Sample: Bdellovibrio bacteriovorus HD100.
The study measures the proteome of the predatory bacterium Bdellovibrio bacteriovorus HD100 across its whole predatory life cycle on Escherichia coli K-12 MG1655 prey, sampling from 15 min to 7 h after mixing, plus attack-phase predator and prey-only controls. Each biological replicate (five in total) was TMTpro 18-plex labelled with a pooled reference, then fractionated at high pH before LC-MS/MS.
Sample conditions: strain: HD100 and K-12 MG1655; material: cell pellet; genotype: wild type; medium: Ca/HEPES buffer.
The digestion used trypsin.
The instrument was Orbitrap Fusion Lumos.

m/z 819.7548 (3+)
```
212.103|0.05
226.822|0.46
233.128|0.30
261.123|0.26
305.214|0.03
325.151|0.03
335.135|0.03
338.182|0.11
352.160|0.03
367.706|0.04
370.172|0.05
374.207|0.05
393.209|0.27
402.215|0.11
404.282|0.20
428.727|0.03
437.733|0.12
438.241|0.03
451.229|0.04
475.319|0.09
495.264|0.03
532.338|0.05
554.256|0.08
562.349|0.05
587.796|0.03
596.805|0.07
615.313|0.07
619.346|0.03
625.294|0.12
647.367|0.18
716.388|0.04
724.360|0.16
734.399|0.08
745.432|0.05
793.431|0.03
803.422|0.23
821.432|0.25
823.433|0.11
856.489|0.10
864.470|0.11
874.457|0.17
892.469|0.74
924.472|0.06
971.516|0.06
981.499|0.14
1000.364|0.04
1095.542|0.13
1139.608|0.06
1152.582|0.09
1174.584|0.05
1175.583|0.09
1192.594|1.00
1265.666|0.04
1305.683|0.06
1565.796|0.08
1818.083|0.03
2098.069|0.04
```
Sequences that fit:
1. [TMTpro]-VAGDSSAPYLPNGTVVASEYR, 0.99
Chemical formula: C102[13C]7H170N26[15N]2O36
Theoretical neutral mass: 2456.2508 Da
Precursor error: -3.3 ppm
Bond coverage: 17 of 20
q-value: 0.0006
Organism: Bdellovibrio bacteriovorus
Measured neutral mass: 2456.243 Da
Residues the ladder does not order: P8-Y9, S18-E19, Y20-R21
Matched peaks: 212.103 = int(PN), 233.128 = int(PY-CO), 261.123 = int(PY), 305.214 = whole tag, 338.182 = y2, 370.172 = int(PNGT), 374.207 = int(PYL), 404.282 = b1, 475.319 = b2, 532.338 = b3, 554.256 = y4, 587.796 = y11-H2O(2+), 596.805 = y11(2+), 625.294 = y5, 647.367 = b4, 716.388 = b5-H2O, 724.360 = y6, 734.399 = b5, 793.431 = a6, 803.422 = b6-H2O, 821.432 = b6, 823.433 = y7, 864.470 = a7, 874.457 = b7-H2O, 892.469 = b7, 924.472 = y8, 971.516 = b8-H2O, 981.499 = y9, 1095.542 = y10, 1152.582 = b9, 1174.584 = y11-H2O, 1192.594 = y11, 1265.666 = b10, 1305.683 = y12, 1565.796 = y14